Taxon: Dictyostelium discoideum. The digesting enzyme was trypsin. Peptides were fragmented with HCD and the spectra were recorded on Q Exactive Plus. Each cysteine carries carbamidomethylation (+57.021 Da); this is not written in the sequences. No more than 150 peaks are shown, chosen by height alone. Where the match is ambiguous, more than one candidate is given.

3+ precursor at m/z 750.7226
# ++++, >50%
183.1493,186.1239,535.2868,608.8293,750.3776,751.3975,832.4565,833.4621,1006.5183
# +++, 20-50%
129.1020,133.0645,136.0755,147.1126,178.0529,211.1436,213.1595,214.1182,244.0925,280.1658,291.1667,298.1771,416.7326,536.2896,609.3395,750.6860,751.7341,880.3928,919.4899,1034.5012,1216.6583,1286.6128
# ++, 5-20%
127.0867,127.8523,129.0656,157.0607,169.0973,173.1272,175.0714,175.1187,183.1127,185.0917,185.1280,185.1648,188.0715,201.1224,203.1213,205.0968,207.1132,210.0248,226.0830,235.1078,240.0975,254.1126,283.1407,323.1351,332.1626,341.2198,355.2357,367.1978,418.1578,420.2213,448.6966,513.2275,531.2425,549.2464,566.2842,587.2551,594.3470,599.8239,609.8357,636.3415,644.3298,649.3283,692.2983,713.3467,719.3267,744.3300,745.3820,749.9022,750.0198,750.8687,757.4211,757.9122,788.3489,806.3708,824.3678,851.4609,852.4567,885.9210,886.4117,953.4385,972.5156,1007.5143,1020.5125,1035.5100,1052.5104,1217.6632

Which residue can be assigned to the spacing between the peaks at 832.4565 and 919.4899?
The spacing of 87.0334 matches serine (S), whose residue mass is 87.0320.

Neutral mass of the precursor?
2249.146 Da; that is (m/z − 1.00728) times 3.

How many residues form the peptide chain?
Its length is 23 residues.

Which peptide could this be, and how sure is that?
1. SSSSSLSTSPLPLSSPSLPFSGK, probability 99%

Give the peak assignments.
y1-18	129.1020
y1	147.1126
b2-18	157.0607
b2	175.0714
y2-18	186.1239
b3-18	244.0925
int. SPL-18	280.1658
y3	291.1667
int. SPL	298.1771
int. PFS	332.1626
y8^2	416.7326
b5-18	418.1578
y4-18	420.2213
b6-18	531.2425
y5	535.2868
y5+i	536.2896
b6	549.2464
y12-18^2	599.8239
y12^2	608.8293
b8-18	719.3267
y15^2	757.4211
b9	824.3678
y8	832.4565
y8+i	833.4621
y17^2	851.4609
y9	919.4899
y10	1006.5183
y10+i	1007.5143
b11	1034.5012
b11+i	1035.5100
y12	1216.6583
y12+i	1217.6632

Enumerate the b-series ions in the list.
b2, b6, b9 and b11.

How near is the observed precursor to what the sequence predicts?
m/z (calc) = 750.7215; error = +1.4 ppm.

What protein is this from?
Uncharacterized protein (DDB_G0267804, Q55G58), residues 597 to 619.

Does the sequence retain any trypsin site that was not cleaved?
Missed cleavages: none.